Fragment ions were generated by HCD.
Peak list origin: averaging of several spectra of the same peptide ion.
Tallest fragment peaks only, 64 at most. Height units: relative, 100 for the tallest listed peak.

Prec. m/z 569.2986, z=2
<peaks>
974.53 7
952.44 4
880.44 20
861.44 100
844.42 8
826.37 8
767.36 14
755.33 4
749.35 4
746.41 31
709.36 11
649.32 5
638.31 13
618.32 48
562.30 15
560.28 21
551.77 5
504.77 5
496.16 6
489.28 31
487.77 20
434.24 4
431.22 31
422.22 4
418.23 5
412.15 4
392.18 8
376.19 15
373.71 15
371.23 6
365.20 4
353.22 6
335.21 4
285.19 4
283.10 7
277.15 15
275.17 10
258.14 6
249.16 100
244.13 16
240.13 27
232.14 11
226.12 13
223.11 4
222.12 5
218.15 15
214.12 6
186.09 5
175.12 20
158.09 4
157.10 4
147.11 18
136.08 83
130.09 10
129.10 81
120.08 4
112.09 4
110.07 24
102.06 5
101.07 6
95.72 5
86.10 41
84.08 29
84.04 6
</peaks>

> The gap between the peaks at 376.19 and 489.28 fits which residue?
Difference 113.09, in line with leucine or isoleucine (L/I) (residue mass 113.08).

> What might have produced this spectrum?
YIDKELSNR
Confidence: very high

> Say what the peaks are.
* 175.12 = y1+ +R
* 376.19 = y3+ +SN
* 489.28 = y4+ +L
* 618.32 = y5+ +E
* 746.41 = y6+ +K
* 373.71 = y6++
* 861.44 = y7+ +D
* 431.22 = y7++
* 974.53 = y8+ +I
* 487.77 = y8++
* 277.15 = b2+ +YI
* 392.18 = b3+ +D
* 649.32 = b5+ +KE
* 158.09 = y1-NH3+
* 365.20 = y6-NH3++
* 844.42 = y7-NH3+
* 422.22 = y7-H2O++
* 249.16 = a2+
* 240.13 = int(KE-H2O)
* 244.13 = int(DK)
* 258.14 = int(KE)
* 353.22 = int(KEL-H2O)
* 371.23 = int(KEL)
* 84.04 = immonium E-H2O
* 84.08 = immonium K-NH3
* 86.10 = immonium L/I
* 102.06 = immonium E
* 112.09 = immonium R-NH3
* 136.08 = immonium Y

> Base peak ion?
The m/z 861.44 peak is y7+, meaning the last 7 residues (DKELSNR), charge 1+.

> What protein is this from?
Polyphosphate kinase (ppk, P0A7B1), residues 653 to 661.

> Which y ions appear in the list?
y1, y3, y4, y5, y6, y7 and y8.

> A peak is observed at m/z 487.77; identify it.
The m/z 487.77 peak is y8++, meaning the last 8 residues (IDKELSNR), charge 2+.